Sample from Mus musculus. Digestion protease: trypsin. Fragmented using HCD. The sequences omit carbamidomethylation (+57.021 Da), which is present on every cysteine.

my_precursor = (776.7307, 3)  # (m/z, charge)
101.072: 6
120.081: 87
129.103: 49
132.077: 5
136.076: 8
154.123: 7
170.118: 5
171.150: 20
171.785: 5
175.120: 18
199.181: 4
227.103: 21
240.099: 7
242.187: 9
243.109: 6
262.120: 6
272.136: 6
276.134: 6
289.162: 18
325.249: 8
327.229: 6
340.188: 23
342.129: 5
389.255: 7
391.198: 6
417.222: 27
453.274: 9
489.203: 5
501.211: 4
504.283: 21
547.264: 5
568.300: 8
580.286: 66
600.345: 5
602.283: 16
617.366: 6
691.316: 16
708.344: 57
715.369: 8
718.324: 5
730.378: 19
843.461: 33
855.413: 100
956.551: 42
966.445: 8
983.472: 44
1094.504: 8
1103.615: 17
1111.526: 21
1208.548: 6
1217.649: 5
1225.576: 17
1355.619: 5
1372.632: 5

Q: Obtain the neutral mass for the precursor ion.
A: Multiplying (m/z − 1.00728) by 3 gives a neutral mass of 2327.170 Da.

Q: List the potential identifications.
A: LKFDPELLFNQQFQYQNR
Reliability: high

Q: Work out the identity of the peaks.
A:
175.120: y1 +R
289.162: y2 +N
417.222: y3 +Q
580.286: y4 +Y
708.344: y5 +Q
855.413: y6 +F
983.472: y7 +Q
1111.526: y8 +Q
1225.576: y9 +N
1372.632: y10 +F
242.187: b2 +LK
389.255: b3 +F
504.283: b4 +D
730.378: b6 +PE
843.461: b7 +L
956.551: b8 +L
1103.615: b9 +F
1217.649: b10 +N
272.136: y2-17
691.316: y5-17
966.445: y7-17
1094.504: y8-17
1208.548: y9-17
1355.619: y10-17
227.103: int. PE
243.109: int. NQ
262.120: int. FN
276.134: int. QF
340.188: int. PEL
342.129: int. DPE
391.198: int. KFD
453.274: int. PELL
600.345: int. PELLF
101.072: Q immonium
120.081: F immonium
136.076: Y immonium